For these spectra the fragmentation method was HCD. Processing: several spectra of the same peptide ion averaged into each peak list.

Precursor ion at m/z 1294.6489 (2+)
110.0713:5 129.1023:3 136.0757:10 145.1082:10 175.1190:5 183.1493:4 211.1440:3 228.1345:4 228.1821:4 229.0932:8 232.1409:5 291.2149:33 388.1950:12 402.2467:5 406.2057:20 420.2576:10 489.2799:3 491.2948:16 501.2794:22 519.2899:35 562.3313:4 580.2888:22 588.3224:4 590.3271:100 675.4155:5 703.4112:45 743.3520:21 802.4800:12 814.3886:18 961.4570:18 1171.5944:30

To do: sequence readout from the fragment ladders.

The precursor, m/z 1294.6489 with charge state 2+, has neutral mass 2587.283 Da.

In the y series, reading runs from the C-terminus and begins at water plus a proton (19.018):
y1 291.2149: +272.1971 = K(+144.10)
y2 420.2576: +129.0427 = E
y(n) 580.2888: +160.0312 = maybe C + G; order not shown
y(n) 743.3520: +163.0632 = Y
y(n) 814.3886: +71.0366 = A
y(n) 961.4570: +147.0684 = F
y(n) 1171.5944: +210.1374 = maybe L/I + P; order not shown
MH+ exceeds the last y ion by 1416.70, corresponding to an unresolved gap

b ladder as read from the N-terminus, with a proton (1.007) as the base:
b1 232.1409: +231.1336 = S with the terminal +144.10
b3 406.2057: +174.0648 = maybe A + C, or S + S; order not shown
b4 519.2899: +113.0842 = L/I
b5 590.3271: +71.0372 = A
b6 703.4112: +113.0841 = L/I
b7 802.4800: +99.0688 = V

Across the two ladders, b 802.4800 to the complement of y 1171.5944: 615.22 = an unresolved gap

Putting the steps together: [iTRAQ4plex]-S[174.0648]LALV[615.22][210.1374]FAY[160.0312]EK[iTRAQ4plex]. This is not a full sequence. Each L may be isoleucine.

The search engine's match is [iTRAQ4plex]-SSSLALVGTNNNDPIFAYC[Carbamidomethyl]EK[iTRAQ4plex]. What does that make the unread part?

- SS: calculated 174.064, observed 174.0648
- GTNNND: calculated 615.225, observed 615.22
- PI: calculated 210.137, observed 210.1374
- C[Carbamidomethyl]: calculated 160.031, observed 160.0312
Whole peptide: calculated 2587.283 Da, measured 2587.283.

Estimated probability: 0.99
Ions assigned: 136.0757 = Y immonium, 145.1082 = tag ion, 183.1493 = int PI-CO, 211.1440 = int PI, 229.0932 = int NN, 232.1409 = b1, 291.2149 = y1, 388.1950 = b3-H2O, 402.2467 = y2-H2O, 406.2057 = b3, 420.2576 = y2, 491.2948 = a4, 501.2794 = b4-H2O, 519.2899 = b4, 562.3313 = a5, 580.2888 = y3, 590.3271 = b5, 675.4155 = a6, 703.4112 = b6, 743.3520 = y4, 802.4800 = b7, 814.3886 = y5, 961.4570 = y6, 1171.5944 = y8